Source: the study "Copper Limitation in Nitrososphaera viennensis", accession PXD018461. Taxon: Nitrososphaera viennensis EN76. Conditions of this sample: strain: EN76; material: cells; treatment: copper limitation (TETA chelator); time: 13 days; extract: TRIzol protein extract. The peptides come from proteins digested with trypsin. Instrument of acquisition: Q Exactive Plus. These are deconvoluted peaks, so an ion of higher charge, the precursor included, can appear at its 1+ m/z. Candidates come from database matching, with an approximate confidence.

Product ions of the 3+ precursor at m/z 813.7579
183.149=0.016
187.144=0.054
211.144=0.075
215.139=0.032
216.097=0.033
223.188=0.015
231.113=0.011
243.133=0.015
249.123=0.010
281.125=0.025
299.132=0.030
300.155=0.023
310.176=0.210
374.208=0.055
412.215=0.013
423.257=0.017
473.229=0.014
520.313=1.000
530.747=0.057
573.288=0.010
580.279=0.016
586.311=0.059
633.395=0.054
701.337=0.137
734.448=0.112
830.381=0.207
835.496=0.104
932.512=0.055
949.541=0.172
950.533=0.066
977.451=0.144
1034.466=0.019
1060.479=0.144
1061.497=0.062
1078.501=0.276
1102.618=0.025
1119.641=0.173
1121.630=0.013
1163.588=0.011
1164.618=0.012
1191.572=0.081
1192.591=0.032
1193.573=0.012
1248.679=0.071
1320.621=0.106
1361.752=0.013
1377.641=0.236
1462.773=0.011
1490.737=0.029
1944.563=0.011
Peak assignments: 310.176 = y2 | 423.257 = y3 | 520.313 = y4 | 633.395 = y5 | 734.448 = y6 | 835.496 = y7 | 949.541 = y8 | 1119.641 = y10 | 1248.679 = y11 | 1361.752 = y12 | 473.229 = b4 | 586.311 = b5 | 701.337 = b6 | 830.381 = b7 | 977.451 = b8 | 1078.501 = b9 | 1191.572 = b10 | 1320.621 = b11 | 1377.641 = b12 | 1490.737 = b13 | 932.512 = y8-NH3 | 1102.618 = y10-NH3 | 1060.479 = b9-H2O | 530.747 = b9-H2O^2 | 1163.588 = a10 | 183.149 = internal IP-CO | 187.144 = internal TI-CO | 211.144 = internal IP | 215.139 = internal TI | 216.097 = internal NT | 231.113 = internal FT-H2O | 243.133 = internal IE | 249.123 = internal FT | 300.155 = internal ALD | 374.208 = internal PLY
Call: MRNALDEFTIEGINTTIPLYK, almost certain, 99%
Mass error: +0.1 ppm
Intensity explained: 92%
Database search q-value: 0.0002
Protein: Acetyl-CoA/propionyl-CoA carboxylase, biotin carboxylation subunit (accC, A0A060HJZ9)
Location: 406-426
Protein's organism: Nitrososphaera viennensis